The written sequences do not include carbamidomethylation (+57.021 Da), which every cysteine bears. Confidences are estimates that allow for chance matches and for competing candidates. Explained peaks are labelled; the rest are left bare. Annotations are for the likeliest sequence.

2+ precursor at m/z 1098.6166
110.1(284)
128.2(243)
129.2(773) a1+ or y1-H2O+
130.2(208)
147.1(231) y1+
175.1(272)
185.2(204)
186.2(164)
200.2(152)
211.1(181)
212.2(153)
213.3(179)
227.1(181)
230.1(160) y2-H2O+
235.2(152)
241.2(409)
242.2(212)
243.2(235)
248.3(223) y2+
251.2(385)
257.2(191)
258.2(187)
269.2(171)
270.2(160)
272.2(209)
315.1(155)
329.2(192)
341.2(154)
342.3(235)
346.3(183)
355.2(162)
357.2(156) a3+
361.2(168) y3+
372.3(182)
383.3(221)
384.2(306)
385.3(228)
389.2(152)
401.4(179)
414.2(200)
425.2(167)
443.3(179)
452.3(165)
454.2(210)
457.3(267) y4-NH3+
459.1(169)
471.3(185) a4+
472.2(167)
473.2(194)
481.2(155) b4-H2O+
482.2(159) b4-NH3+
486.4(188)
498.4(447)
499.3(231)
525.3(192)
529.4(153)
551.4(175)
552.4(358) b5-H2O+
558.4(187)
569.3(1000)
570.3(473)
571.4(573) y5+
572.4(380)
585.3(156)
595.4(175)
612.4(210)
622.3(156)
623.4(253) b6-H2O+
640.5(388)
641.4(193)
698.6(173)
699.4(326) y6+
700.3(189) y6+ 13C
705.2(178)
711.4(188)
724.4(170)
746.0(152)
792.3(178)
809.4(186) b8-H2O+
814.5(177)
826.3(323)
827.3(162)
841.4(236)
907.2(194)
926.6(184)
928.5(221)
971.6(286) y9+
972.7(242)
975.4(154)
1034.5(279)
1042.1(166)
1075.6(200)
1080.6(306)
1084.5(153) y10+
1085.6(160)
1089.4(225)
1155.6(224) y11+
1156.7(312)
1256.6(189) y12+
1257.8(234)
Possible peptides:
1. (carb)-LLDNAAADLTAISGQKPLITK (confidence 85%)
PTMs: carbamylation on the N-terminus; Molecular formula: C96H166N26O32; Calculated monoisotopic mass: 2195.2161 Da; Error: +1.1 ppm; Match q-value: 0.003; Observed mass: 2195.219 Da; Residues whose order the peaks leave open: L1-L9, S13-Q15, P17-L18

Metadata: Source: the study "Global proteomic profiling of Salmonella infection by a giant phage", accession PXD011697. Sample details: organism: Salmonella enterica serovar Typhimurium; material: cells; medium: M9CA medium with glucose. The peptides result from digestion with trypsin. Data were collected on Orbitrap Fusion Lumos. The fragment scans are low resolution (about ±0.5 m/z).